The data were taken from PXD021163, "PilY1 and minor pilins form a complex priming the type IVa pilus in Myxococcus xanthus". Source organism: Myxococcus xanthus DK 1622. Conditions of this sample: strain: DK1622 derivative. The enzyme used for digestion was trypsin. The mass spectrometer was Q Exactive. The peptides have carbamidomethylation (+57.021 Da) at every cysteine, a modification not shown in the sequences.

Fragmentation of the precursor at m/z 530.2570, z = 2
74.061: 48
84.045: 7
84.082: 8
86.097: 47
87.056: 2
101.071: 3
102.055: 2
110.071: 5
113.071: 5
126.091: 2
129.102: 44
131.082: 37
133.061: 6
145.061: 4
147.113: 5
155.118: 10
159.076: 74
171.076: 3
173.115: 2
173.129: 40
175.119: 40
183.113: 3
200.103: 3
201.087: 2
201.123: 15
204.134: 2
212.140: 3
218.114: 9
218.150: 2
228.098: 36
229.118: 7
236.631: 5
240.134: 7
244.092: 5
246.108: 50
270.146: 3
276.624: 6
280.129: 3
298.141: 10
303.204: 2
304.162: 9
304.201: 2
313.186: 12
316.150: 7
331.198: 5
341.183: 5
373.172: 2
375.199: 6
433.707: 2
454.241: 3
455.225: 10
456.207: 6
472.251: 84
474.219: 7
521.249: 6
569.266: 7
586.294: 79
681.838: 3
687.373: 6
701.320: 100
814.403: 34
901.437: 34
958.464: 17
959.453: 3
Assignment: TGSLDNPAER (99%)
Modified residues: none | Chemical formula: C42H70N14O18 | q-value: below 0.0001 | Source protein: Large ribosomal subunit protein uL29 (rpmC, Q1D767) | Location: 39-48 | Organism: Myxococcus xanthus
Peak annotations:
175.119  y1
304.162  y2
375.199  y3
472.251  y4
586.294  y5
701.320  y6
814.403  y7
901.437  y8
958.464  y9
159.076  b2
246.108  b3
474.219  b5
454.241  y4-18
455.225  y4-17
569.266  y5-17
228.098  b3-18
341.183  b4-18
456.207  b5-18
74.061  a1
131.082  a2
218.114  a3
521.249  prec-18(2+)
145.061  int(GS)
173.129  int(SL-28)
183.113  int(SL-18)
201.087  int(AE)
201.123  int(SL)
229.118  int(LD)
280.129  int(PAE-18)
298.141  int(PAE)
316.150  int(SLD)
373.172  int(GSLD)
84.045  imm(E-18)
86.097  imm(L/I)
87.056  imm(N)
102.055  imm(E)